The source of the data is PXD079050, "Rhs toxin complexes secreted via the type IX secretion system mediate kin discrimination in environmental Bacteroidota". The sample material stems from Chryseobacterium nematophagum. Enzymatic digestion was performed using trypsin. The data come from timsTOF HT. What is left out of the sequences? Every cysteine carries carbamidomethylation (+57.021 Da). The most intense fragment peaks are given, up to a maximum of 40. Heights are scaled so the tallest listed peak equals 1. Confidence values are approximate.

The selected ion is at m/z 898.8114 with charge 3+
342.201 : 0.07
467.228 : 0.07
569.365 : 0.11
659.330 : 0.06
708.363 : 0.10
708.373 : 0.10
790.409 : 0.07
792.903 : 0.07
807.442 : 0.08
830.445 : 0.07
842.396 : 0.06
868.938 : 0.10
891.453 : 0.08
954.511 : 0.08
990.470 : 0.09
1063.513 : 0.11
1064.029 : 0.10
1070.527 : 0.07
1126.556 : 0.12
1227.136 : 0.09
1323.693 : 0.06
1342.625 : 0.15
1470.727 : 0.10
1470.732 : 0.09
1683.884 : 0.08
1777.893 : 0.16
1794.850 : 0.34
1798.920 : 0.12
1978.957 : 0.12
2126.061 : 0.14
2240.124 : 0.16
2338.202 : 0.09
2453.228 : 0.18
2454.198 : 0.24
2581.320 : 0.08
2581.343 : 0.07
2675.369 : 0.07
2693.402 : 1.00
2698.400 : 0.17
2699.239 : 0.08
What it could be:
- IKDVIFLDEANILMSTTQDGSQKK (90%)
Molecular formula: C117H196N30O40S
Theoretical neutral mass: 2693.3946 Da
Mass error: +6.6 ppm
Bonds covered: 7 of 23
Taxon: Chryseobacterium nematophagum
Order not fixed by the main ion series: V4-I5, L7-T16, Q18-K24
Matched peaks:
342.201 : 0.07 n/a
467.228 : 0.07 n/a
569.365 : 0.11 b5
659.330 : 0.06 n/a
708.363 : 0.10 n/a
708.373 : 0.10 n/a
790.409 : 0.07 y7
792.903 : 0.07 n/a
807.442 : 0.08 n/a
830.445 : 0.07 n/a
842.396 : 0.06 n/a
868.938 : 0.10 n/a
891.453 : 0.08 y8
954.511 : 0.08 n/a
990.470 : 0.09 n/a
1063.513 : 0.11 y19^2+
1064.029 : 0.10 n/a
1070.527 : 0.07 n/a
1126.556 : 0.12 n/a
1227.136 : 0.09 n/a
1323.693 : 0.06 n/a
1342.625 : 0.15 n/a
1470.727 : 0.10 n/a
1470.732 : 0.09 n/a
1683.884 : 0.08 n/a
1777.893 : 0.16 n/a
1794.850 : 0.34 n/a
1798.920 : 0.12 n/a
1978.957 : 0.12 y18
2126.061 : 0.14 y19
2240.124 : 0.16 n/a
2338.202 : 0.09 y21
2453.228 : 0.18 y22
2454.198 : 0.24 n/a
2581.320 : 0.08 y23
2581.343 : 0.07 n/a
2675.369 : 0.07 n/a
2693.402 : 1.00 n/a
2698.400 : 0.17 n/a
2699.239 : 0.08 n/a
Further peaks fit a co-eluting peptide: IIDLDTGDFVQIEYR/2 at m/z 898.96, with b3 342.201, y3 467.228, y5 708.373, y6 807.442, y7 954.511, y9 1126.556, y11 1342.625